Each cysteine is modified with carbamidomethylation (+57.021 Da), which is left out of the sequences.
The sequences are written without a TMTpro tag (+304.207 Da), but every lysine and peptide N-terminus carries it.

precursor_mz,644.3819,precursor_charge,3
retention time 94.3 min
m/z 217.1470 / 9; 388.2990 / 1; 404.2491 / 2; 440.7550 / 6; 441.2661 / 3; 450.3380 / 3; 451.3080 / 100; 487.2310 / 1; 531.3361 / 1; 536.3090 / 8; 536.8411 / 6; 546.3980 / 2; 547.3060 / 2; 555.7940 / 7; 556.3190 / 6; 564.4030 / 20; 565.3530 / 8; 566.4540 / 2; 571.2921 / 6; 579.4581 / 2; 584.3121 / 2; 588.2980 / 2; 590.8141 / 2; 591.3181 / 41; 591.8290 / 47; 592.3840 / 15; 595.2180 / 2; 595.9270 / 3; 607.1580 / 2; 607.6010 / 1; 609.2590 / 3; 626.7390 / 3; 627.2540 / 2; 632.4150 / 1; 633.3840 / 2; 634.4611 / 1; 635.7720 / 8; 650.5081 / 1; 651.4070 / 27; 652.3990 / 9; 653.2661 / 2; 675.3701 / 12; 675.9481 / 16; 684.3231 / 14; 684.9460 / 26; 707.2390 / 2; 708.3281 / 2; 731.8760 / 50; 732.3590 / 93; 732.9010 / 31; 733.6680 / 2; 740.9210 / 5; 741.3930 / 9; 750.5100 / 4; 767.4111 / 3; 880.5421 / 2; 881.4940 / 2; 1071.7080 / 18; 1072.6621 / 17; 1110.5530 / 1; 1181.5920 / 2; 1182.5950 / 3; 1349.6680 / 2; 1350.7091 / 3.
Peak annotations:
451.31  y1
564.40  y2
750.51  y4
1182.60  b8 isotope
880.54  b5
1181.59  b8
546.40  y2-H2O
Putative IDs:
#1 VSYLIDDAVSIK, highly likely
Theoretical neutral mass: 1930.1272 Da | Precursor mass error: -1.7 ppm | Explained intensity: 19% | Bonds covered: 4 of 11 | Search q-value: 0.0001 | From protein: Alkaline phosphatase (KY5_3469, A0A291QAG0) | Location: 78-89 | Protein's organism: Streptomyces formicae | Observed mass: 1930.124 Da | Order not fixed by the main ion series: V1-I5, D6-A8, V9-S10

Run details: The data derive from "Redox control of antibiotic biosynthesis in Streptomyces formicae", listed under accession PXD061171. Taxonomy: Streptomyces formicae. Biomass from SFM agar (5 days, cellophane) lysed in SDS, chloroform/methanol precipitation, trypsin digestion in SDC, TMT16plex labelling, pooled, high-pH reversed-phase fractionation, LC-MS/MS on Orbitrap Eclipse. Proteolysis: trypsin. Run on Orbitrap Eclipse, fragmented with CID.